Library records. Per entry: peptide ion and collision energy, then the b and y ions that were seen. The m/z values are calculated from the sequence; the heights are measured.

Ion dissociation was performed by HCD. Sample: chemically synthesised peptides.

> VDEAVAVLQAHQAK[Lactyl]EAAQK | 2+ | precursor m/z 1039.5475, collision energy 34
147.113  14 = y1
215.103  38 = b2
275.171  16 = y2
344.145  38 = b3
346.208  23 = y3
415.182  100 = b4
417.246  20 = y4
514.251  22 = b5
546.288  16 = y5
585.288  58 = b6
684.356  20 = b7
697.873  11 = y12^2
746.404  15 = y6
747.407  17 = y13^2
782.926  11 = y14^2
797.440  7 = b8
817.441  19 = y7
832.460  8 = y15^2
945.500  21 = y8
1082.559  46 = y9
1153.596  41 = y10
1261.654  8 = b12
1281.655  26 = y11
1332.691  7 = b13
1394.739  61 = y12
1493.807  19 = y13
1564.844  40 = y14
1661.849  6 = b15
1663.913  8 = y15
1803.924  6 = b17

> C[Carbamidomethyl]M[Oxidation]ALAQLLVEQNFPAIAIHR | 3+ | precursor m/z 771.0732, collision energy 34
175.119  34 = y1
312.178  11 = y2
389.240  6 = y7^2
425.262  6 = y3
496.299  16 = y4
609.383  9 = y5
680.420  8 = y6
777.473  100 = y7
924.541  15 = y8
1038.584  28 = y9
1166.643  16 = y10
1295.686  18 = y11
1394.754  9 = y12
1507.838  3 = y13

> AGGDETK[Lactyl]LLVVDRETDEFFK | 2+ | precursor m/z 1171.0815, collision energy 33
129.066  9 = b2
147.113  64 = y1
186.087  10 = b3
294.181  100 = y2
301.114  43 = b4
430.157  20 = b5
441.250  55 = y3
531.205  36 = b6
570.292  60 = y4
685.319  9 = y5
731.321  35 = b7
786.367  11 = y6
844.405  34 = b8
886.439  11 = b16^2
950.960  11 = b17^2
957.489  33 = b9
1021.028  18 = y16^2
1056.557  10 = b10
1071.510  64 = y8
1107.052  12 = y18^2
1186.537  33 = y9
1285.606  92 = y10
1384.674  86 = y11
1497.758  93 = y12
1555.796  11 = b14
1610.842  54 = y13
1656.844  12 = b15
1771.871  35 = b16
1810.958  14 = y14
1900.913  15 = b17

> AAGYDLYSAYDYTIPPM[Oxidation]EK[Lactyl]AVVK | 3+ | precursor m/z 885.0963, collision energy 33
143.081  4 = b2
147.113  15 = y1
173.128  3 = y3^2
200.103  3 = b3
246.181  6 = y2
363.166  3 = b4
478.193  7 = b5
495.270  18 = y8^2
543.797  100 = y9^2
591.277  8 = b6
616.403  3 = y5
745.445  3 = y6
754.341  8 = b7
789.908  3 = y13^2
892.481  3 = y7
912.410  7 = b9
989.534  11 = y8
1075.473  4 = b10
1086.586  80 = y9
1190.500  10 = b11

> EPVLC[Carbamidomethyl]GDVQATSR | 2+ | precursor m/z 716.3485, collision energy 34
175.119  32 = y1
227.103  6 = b2
262.151  6 = y2
326.171  16 = b3
363.199  7 = y3
434.236  14 = y4
497.225  6 = y9^2
553.767  3 = y10^2
562.294  13 = y5
661.363  32 = y6
776.390  12 = y7
833.411  79 = y8
993.442  100 = y9
1106.526  50 = y10
1205.594  20 = y11

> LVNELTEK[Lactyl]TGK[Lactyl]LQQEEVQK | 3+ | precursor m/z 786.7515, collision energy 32
138.089  2 = y2^2
147.113  96 = y1
213.160  58 = b2
252.145  2 = y4^2
275.171  56 = y2
327.203  35 = b3
374.240  48 = y3
444.725  8 = y7^2
456.245  55 = b4
500.271  8 = b8^2
501.267  14 = y8^2
503.282  58 = y4
569.329  26 = b5
601.325  11 = y9^2
632.325  86 = y5
680.359  6 = y11^2
735.906  8 = b12^2
760.384  93 = y6
780.417  9 = y12^2
799.420  24 = b7
844.939  5 = y13^2
888.442  91 = y7
999.536  16 = b8
1001.526  100 = y8
1100.583  7 = b9
1106.571  3 = b18^2
1123.082  3 = y18^2
1157.605  11 = b10
1258.664  43 = y10
1357.721  2 = b11
1359.711  30 = y11
1470.805  1 = b12
1559.828  11 = y12
1688.870  2 = y13

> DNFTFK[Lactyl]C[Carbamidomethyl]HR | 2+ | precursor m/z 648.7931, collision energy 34
175.119  63 = y1
230.077  100 = b2
312.178  23 = y2
377.146  17 = b3
478.193  7 = b4

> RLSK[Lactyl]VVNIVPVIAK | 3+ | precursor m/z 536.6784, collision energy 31
147.113  22 = y1
218.150  4 = y2
264.181  4 = y5^2
279.174  14 = b4^2
313.715  1 = y6^2
328.708  5 = b5^2
331.234  12 = y3
378.242  4 = b6^2
427.279  34 = y8^2
430.302  1 = y4
476.813  1 = y9^2
491.806  8 = b8^2
527.355  43 = y5
557.341  30 = b4
626.424  18 = y6
656.409  30 = b5
731.461  1 = b13^2
739.508  10 = y7
755.477  11 = b6
853.551  100 = y8
869.520  14 = b7
952.619  3 = y9
982.604  4 = b8

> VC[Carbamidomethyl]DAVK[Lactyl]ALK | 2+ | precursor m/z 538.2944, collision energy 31
147.113  36 = y1
260.197  12 = y2
331.234  21 = y3
375.133  1 = b3
408.745  1 = y7^2
488.760  1 = y8^2
531.350  35 = y4
545.239  1 = b5
630.419  25 = y5
701.456  31 = y6
816.392  1 = b7
816.483  100 = y7
929.476  1 = b8
976.513  1 = y8

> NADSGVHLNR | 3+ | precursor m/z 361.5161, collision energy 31
175.119  31 = y1
186.087  15 = b2
201.627  2 = y3^2
270.156  100 = y4^2
289.162  33 = y2
319.690  34 = y5^2
348.201  65 = y6^2
391.717  94 = y7^2
402.246  75 = y3
449.230  91 = y8^2
484.749  22 = y9^2
539.305  79 = y4
638.373  6 = y5
695.395  12 = y6
782.427  6 = y7
897.454  1 = y8

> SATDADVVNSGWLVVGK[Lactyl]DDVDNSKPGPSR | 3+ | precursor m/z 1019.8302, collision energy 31
159.076  42 = b2
175.119  100 = y1
260.124  15 = b3
359.204  8 = y3
375.151  20 = b4
421.728  8 = y8^2
446.188  13 = b5
513.278  59 = y5
528.775  13 = y10^2
561.215  22 = b6
641.373  10 = y6
660.284  18 = b7
759.352  9 = b8
821.905  13 = y15^2
842.448  18 = y8
871.439  8 = y16^2
927.981  11 = y17^2
957.475  10 = y9
960.427  5 = b10
1001.474  6 = b19^2
1017.448  1 = b11
1049.532  20 = y19^2
1056.543  19 = y10
1093.048  11 = y20^2
1150.069  31 = y21^2
1171.570  1 = y11
1199.604  52 = y22^2
1203.528  8 = b12
1249.138  37 = y23^2
1286.597  12 = y12
1306.651  15 = y24^2
1316.612  3 = b13
1543.735  13 = y14
1642.803  14 = y15